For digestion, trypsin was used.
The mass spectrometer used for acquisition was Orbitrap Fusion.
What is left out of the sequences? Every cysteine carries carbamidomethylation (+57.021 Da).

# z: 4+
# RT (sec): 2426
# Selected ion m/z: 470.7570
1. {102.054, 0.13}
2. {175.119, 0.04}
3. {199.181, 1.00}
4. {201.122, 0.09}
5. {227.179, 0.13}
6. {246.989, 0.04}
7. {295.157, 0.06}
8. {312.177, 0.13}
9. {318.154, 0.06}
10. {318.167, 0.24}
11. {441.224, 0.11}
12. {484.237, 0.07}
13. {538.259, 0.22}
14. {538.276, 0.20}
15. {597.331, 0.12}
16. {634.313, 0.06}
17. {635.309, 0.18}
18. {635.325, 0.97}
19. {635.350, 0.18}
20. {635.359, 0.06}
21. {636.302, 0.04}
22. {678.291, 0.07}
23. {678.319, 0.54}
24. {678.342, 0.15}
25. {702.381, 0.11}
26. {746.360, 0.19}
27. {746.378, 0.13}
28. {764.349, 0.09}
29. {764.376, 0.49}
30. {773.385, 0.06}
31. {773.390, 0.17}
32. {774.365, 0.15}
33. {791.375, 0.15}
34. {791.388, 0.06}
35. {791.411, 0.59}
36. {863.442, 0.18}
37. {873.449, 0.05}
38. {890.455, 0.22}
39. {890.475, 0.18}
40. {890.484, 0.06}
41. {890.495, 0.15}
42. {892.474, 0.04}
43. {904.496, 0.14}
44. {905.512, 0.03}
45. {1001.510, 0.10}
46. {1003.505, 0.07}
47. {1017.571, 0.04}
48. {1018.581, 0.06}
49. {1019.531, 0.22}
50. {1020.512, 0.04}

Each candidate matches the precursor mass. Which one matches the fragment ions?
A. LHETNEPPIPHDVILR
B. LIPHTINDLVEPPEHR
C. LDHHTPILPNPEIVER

Answer: B (LIPHTINDLVEPPEHR). The number of matched b and y ions is 1 for A, 11 for B and 1 for C.

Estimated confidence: very high, 99%
Assignments: 175.12 y1 | 199.18 a2 | 227.18 b2 | 295.16 y2-17 | 312.18 y2 | 318.17 y5(2+) | 441.22 y3 | 538.28 y4 | 635.33 y5 | 746.36 y6-18 | 764.38 y6 | 863.44 y7 | 904.50 b8 | 1017.57 b9